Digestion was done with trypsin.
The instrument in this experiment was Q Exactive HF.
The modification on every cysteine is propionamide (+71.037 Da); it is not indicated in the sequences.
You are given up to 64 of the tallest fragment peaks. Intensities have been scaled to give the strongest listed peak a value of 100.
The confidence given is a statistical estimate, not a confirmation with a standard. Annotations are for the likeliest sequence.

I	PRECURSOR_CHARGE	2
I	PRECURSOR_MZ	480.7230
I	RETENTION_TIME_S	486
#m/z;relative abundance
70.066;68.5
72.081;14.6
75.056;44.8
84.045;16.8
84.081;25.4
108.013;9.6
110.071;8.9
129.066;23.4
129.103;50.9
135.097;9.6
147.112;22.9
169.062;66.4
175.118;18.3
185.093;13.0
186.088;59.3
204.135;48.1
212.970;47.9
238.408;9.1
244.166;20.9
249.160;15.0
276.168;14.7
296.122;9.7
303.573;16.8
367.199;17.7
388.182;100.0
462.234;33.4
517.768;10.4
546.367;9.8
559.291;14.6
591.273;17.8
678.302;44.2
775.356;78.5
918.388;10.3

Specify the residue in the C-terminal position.
It is arginine (R).

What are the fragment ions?
175.118 y1, 276.168 y2, 462.234 y4, 591.273 y5, 678.302 y6, 775.356 y7, 388.182 y7^2+, 186.088 b2, 169.062 b2-NH3, 185.093 PS internal, 70.066 Imm-P, 84.045 Imm-E-H2O

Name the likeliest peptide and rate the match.
  GQPSEGETR - firm

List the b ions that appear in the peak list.
b2.

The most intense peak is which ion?
The ion at m/z 388.182 is y7^2+, corresponding to the last 7 residues (PSEGETR), charge 2+.

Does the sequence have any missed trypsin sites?
No site was missed.